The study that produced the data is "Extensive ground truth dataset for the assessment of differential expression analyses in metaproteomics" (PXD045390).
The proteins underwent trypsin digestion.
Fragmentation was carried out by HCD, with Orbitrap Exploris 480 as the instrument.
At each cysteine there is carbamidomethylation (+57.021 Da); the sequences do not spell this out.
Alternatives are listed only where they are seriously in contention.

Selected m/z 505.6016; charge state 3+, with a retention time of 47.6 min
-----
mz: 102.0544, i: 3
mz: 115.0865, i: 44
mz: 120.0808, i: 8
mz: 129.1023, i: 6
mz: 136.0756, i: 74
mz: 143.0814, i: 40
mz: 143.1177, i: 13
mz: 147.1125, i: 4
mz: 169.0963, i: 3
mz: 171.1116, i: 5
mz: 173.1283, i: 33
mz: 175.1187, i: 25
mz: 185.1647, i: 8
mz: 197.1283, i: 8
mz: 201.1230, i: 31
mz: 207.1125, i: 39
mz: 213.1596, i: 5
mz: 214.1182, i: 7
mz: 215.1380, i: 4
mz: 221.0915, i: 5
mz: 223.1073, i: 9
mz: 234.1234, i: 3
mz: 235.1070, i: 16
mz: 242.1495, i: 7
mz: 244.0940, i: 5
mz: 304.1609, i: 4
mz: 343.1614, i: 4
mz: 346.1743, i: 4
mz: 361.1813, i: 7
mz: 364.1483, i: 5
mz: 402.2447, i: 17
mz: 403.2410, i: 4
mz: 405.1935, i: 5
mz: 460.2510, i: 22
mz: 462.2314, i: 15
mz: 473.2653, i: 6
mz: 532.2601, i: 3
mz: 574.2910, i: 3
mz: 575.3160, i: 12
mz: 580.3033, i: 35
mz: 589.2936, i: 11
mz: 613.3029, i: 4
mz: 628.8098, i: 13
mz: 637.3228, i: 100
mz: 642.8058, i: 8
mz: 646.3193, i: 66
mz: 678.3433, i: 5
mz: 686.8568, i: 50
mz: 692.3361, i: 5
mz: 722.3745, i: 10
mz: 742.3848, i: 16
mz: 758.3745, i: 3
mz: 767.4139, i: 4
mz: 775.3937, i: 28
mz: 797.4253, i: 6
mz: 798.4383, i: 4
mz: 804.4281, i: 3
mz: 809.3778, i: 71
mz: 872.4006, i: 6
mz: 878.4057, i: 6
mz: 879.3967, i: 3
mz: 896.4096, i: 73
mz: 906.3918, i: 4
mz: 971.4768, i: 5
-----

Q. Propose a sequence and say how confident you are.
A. AAVNFNRPAGDQVR - high, 99%

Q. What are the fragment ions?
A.
| m/z | ion |
|---|---|
| 115.0865 | a2 |
| 120.0808 | immonium F |
| 143.0814 | b2 |
| 175.1187 | y1 |
| 242.1495 | b3 |
| 244.0940 | int AGD |
| 343.1614 | int DQV |
| 402.2447 | y3 |
| 532.2601 | int NFNR |
| 574.2910 | y5 |
| 580.3033 | y10^2+ |
| 628.8098 | y11-NH3^2+ |
| 637.3228 | y11^2+ |
| 678.3433 | y12-NH3^2+ |
| 686.8568 | y12^2+ |
| 722.3745 | y13^2+ |
| 742.3848 | y7 |
Apparently also in the isolation window: ISYGEGVER (2+), giving b2 201.1230, y2 304.1609, y4 460.2510, y5 589.2936, y6 646.3193, y7 809.3778, y8 896.4096